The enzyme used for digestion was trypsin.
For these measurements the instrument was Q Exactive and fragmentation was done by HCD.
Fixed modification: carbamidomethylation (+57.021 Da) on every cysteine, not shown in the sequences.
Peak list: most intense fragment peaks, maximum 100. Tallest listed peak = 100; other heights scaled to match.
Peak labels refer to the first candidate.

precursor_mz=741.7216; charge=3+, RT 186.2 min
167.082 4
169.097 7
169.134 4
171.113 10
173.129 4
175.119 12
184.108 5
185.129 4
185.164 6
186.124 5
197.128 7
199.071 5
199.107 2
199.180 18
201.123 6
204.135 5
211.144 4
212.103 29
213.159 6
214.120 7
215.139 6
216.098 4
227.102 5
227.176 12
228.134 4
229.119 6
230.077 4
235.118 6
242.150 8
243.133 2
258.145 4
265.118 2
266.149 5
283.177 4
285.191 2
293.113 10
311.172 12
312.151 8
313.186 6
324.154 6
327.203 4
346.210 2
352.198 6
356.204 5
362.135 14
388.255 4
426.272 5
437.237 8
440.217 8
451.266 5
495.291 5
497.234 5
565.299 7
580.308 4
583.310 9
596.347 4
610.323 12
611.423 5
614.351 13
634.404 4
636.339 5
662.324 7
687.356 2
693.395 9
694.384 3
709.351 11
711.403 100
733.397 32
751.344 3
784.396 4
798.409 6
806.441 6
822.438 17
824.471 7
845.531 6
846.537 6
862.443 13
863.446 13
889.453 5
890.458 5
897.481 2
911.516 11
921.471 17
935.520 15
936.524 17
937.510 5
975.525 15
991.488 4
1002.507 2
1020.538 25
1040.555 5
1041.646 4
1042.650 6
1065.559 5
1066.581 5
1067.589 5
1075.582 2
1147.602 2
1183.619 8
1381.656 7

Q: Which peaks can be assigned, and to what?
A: [(388.255, "y3+"), (614.351, "y5+"), (711.403, "y6+"), (356.204, "y6++"), (911.516, "y8+"), (1040.555, "y9+"), (709.351, "y12++"), (171.113, "b2+"), (495.291, "b6+"), (610.323, "b7+"), (806.441, "b9+"), (921.471, "b10+"), (1020.538, "b11+"), (1183.619, "b12+"), (258.145, "y2-NH3+"), (596.347, "y5-H2O+"), (693.395, "y6-H2O+"), (694.384, "y6-NH3+"), (798.409, "y14-H2O++"), (1002.507, "b11-H2O+"), (1381.656, "b14-H2O+"), (212.103, "internal GPG"), (228.134, "internal GGL"), (324.154, "internal PPE"), (437.237, "internal LPPE"), (440.217, "internal PGGLD"), (565.299, "internal PPELQ")]

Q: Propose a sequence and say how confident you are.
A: LGPGGLDPVDVYESLPPELQK [very strong, 99%]

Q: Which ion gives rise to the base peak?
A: At m/z 711.403: y6+, corresponding to the last 6 residues (PPELQK), charge 1+.

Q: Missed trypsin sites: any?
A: Zero missed sites.

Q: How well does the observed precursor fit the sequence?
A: Computed m/z 741.7230, giving -1.8 ppm error.